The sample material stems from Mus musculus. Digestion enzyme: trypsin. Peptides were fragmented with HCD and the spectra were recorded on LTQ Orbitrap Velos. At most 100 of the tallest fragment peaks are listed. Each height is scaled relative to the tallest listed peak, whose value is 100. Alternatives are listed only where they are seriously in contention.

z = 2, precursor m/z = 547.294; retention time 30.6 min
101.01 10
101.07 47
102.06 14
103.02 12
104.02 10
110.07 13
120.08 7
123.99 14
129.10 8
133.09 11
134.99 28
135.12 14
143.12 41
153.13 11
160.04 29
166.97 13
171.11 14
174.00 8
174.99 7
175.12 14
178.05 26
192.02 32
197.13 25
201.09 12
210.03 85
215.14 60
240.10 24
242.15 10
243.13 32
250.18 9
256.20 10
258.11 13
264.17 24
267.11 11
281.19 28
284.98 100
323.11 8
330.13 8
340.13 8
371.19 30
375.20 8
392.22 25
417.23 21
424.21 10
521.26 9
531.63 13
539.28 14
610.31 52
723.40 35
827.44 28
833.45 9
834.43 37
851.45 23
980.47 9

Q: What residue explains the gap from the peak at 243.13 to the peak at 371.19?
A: Gap 128.06: glutamine (Q), residue mass 128.06.

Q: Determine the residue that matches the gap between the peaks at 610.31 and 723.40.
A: Subtraction gives 113.09, which matches the residue mass of leucine or isoleucine (L/I) (113.08).

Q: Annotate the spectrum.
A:
153.13	y1
281.19	y2
539.28	y4
610.31	y5
723.40	y6
851.45	y7
243.13	b2
371.19	b3
135.12	y1-H2O
264.17	y2-NH3
392.22	y3-H2O
521.26	y4-H2O
833.45	y7-H2O
834.43	y7-NH3
417.23	y7-H2O²⁺
215.14	a2
330.13	AEE internal
101.07	imm. Q
102.06	imm. E

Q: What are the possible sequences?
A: LEQIAEEQK[Label:13C(6)] - almost certain

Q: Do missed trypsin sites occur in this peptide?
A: Missed cleavages: none.

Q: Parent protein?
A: RNA-binding protein Raly (Raly, Q64012), residues 208 to 216.

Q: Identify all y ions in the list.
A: y1, y2, y4, y5, y6 and y7.

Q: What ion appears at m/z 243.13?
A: What appears at m/z 243.13 is b2, namely the first 2 residues (LE), charge 1+.